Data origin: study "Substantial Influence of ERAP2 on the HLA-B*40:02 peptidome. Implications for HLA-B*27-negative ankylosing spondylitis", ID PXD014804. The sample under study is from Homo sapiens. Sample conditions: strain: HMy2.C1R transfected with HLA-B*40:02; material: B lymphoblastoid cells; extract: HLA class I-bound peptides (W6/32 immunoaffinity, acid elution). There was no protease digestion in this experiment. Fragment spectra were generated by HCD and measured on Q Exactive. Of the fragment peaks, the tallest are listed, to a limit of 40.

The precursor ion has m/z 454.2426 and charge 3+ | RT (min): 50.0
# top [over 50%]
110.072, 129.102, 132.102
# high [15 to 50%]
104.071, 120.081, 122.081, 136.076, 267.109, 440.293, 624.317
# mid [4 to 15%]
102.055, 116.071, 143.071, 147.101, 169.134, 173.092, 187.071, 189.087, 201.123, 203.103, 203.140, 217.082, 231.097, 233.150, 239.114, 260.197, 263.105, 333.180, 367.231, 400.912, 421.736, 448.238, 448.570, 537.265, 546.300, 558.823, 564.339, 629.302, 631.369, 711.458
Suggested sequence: HEFSKTEELKL 99%
Modified residues: none
Molecular formula: C61H97N15O20
Mass error: +1.9 ppm
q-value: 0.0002
Source protein: X-linked retinitis pigmentosa GTPase regulator (RPGR, Q92834)
Residues: 842-852
Protein's organism: Homo sapiens
Observed mass: 1359.706 Da
Peak annotations:
y1	132.102
y2	260.197
y5	631.369
b2	267.109
b5	629.302
a2	239.114
prec-H2O³⁺	448.238
prec-NH3³⁺	448.570
Imm-E	102.055
Imm-H	110.072
Imm-F	120.081